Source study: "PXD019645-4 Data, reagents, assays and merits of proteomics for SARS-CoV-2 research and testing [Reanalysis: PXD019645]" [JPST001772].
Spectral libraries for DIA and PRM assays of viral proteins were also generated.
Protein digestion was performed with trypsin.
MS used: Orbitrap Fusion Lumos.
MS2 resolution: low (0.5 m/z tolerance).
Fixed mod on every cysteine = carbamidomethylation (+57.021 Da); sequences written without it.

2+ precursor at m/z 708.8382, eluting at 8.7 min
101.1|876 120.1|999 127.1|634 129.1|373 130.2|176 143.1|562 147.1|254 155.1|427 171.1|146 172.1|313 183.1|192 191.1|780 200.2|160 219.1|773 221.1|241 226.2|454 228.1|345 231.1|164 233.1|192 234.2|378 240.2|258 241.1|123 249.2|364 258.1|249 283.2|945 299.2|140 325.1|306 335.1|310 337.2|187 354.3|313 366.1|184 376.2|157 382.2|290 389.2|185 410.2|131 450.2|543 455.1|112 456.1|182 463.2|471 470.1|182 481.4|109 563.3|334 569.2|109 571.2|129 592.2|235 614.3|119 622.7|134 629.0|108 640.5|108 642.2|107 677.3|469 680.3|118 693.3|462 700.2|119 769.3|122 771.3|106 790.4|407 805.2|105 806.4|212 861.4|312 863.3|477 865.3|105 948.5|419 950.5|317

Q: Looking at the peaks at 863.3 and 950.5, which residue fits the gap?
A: Subtraction gives 87.2, which matches the residue mass of serine (S) (87.0).

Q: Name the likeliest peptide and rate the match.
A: SMFTSGLTESTQK (confidence 99%)

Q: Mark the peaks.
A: 120.1 (immonium F); 129.1 (y1-H2O); 147.1 (y1); 191.1 (a2); 219.1 (b2); 366.1 (b3); 376.2 (y3); 463.2 (y4); 592.2 (y5); 693.3 (y6); 806.4 (y7); 863.3 (y8); 950.5 (y9)

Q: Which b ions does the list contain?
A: b2 and b3.

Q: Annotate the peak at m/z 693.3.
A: Ion y6 is the peak at m/z 693.3: the last 6 residues (TESTQK), charge 1+.